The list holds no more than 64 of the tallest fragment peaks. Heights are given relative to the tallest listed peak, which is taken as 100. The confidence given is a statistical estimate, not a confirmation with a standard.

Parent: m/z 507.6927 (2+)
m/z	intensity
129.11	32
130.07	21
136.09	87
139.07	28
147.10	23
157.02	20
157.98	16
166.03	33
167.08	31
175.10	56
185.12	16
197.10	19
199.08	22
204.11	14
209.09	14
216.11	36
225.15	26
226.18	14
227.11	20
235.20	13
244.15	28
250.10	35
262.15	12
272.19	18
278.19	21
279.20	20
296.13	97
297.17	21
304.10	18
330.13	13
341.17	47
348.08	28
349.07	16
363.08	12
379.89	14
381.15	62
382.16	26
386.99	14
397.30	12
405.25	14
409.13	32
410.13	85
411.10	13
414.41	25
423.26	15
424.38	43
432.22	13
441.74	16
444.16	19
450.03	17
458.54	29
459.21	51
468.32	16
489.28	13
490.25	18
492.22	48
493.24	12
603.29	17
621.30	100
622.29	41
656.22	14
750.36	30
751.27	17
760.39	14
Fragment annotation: 621.30 [y5] | 296.13 [b3-H3PO4] | 175.10 [y1] | 492.22 [y4] | 424.38 [y7++] | 622.29 [y5 M+1] | 750.36 [y6] | 157.02 [y1-H2O] | 304.10 [y2] | 751.27 [y6 M+1] | 405.25 [y3] | 493.24 [y4 M+1]
Proposed peptide: S[Phospho]PEESTER (prob. 99%)
Calculated monoisotopic mass: 1013.3703 Da; Intensity explained: 28%; Protein match: Nuclear receptor coactivator 7 (Ncoa7, Q6DFV7); Position in protein: 353-360; Taxon: Mus musculus

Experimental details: Sample from Mus musculus. Spectrometer: Orbitrap Fusion Lumos. Low-resolution MS/MS; allow 0.5 m/z on fragment masses.